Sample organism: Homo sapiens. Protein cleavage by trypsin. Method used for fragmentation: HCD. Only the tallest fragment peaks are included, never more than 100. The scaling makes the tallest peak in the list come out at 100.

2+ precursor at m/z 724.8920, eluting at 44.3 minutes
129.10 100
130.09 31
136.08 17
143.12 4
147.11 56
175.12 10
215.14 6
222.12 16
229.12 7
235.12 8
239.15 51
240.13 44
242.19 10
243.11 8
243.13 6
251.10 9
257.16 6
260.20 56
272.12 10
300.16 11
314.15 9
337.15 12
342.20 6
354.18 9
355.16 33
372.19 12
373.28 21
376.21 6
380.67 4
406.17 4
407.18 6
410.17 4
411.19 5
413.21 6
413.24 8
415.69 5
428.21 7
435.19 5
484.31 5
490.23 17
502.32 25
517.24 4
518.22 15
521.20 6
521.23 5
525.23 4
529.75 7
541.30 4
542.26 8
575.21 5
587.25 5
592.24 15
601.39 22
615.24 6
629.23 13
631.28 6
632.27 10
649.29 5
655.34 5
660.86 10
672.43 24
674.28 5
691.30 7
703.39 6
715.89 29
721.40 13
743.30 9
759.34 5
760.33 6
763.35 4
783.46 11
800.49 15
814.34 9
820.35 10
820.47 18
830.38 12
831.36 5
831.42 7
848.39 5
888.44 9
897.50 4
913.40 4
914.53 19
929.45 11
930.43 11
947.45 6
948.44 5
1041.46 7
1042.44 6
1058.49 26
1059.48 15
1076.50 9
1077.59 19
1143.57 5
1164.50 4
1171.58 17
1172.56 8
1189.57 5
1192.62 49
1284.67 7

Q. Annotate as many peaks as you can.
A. 147.11 = y1 +K; 260.20 = y2 +L; 373.28 = y3 +I; 502.32 = y4 +E; 601.39 = y5 +V; 672.43 = y6 +A; 800.49 = y7 +Q; 914.53 = y8 +N; 1077.59 = y9 +Y; 1192.62 = y10 +D; 660.86 = y11 2+ +K; 257.16 = b2 +QK; 372.19 = b3 +D; 649.29 = b5 +YN; 848.39 = b7 +QA; 947.45 = b8 +V; 1076.50 = b9 +E; 129.10 = y1-H2O; 130.09 = y1-NH3; 242.19 = y2-H2O; 484.31 = y4-H2O; 783.46 = y7-NH3; 897.50 = y8-NH3; 239.15 = b2-H2O; 240.13 = b2-NH3; 354.18 = b3-H2O; 355.16 = b3-NH3; 517.24 = b4-H2O; 518.22 = b4-NH3; 631.28 = b5-H2O; 632.27 = b5-NH3; 759.34 = b6-H2O; 760.33 = b6-NH3; 380.67 = b6-NH3 2+; 830.38 = b7-H2O; 831.36 = b7-NH3; 415.69 = b7-H2O 2+; 929.45 = b8-H2O; 930.43 = b8-NH3; 1058.49 = b9-H2O; 1059.48 = b9-NH3; 529.75 = b9-H2O 2+; 1171.58 = b10-H2O; 1172.56 = b10-NH3; 1284.67 = b11-H2O; 715.89 = prec-H2O 2+; 215.14 = internal-EI-CO; 229.12 = internal-VE; 243.11 = internal-NQ; 243.13 = internal-EI; 300.16 = internal-AVE; 314.15 = internal-NQA; 342.20 = internal-VEI; 406.17 = internal-YNQ; 413.21 = internal-NQAV; 413.24 = internal-AVEI; 428.21 = internal-QAVE; 521.20 = internal-DYNQ; 521.23 = internal-KDYN; 136.08 = Imm-Y

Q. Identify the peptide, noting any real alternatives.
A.
1. QKDYNQAVEILK	near certain, 99%

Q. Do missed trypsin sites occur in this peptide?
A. Missed after K2; count 1.

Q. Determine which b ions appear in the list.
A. b2, b3, b5, b7, b8 and b9.

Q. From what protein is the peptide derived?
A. Intraflagellar transport protein 88 homolog (IFT88, Q13099), residues 428 to 439.

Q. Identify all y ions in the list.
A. y1, y2, y3, y4, y5, y6, y7, y8, y9, y10 and y11.